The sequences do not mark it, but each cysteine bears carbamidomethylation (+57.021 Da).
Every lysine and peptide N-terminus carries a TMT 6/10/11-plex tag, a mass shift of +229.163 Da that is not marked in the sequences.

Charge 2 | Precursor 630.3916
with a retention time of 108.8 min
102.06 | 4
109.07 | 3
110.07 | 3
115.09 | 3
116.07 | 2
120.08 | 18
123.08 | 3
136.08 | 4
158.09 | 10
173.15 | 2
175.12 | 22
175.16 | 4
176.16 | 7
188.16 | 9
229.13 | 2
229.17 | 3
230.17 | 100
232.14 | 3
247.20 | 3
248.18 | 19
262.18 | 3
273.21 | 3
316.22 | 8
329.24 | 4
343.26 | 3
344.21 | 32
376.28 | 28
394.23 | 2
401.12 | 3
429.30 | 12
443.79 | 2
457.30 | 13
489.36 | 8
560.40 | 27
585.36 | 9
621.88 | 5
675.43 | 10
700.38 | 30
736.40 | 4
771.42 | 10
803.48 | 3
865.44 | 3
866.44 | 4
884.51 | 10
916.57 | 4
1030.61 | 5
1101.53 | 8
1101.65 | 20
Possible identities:
- NIQDALK - firm, 99%
Molecular formula: C50[13C]8H100N12[15N]2O16; Matched intensity: 62%; Bonds covered: 6 of 6; Order taken from the database: none
Fragment assignments: whole tag = 230.17, a1 = 316.22, b1 = 344.21, y1 = 376.28, a2 = 429.30, b2 = 457.30, y2 = 489.36, y3 = 560.40, b3 = 585.36, prec-17(2+) = 621.88, y4 = 675.43, b4 = 700.38, b5 = 771.42, y5 = 803.48, b6 = 884.51, y6 = 916.57

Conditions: The digesting enzyme was trypsin. Analysis was carried out on Q Exactive HF.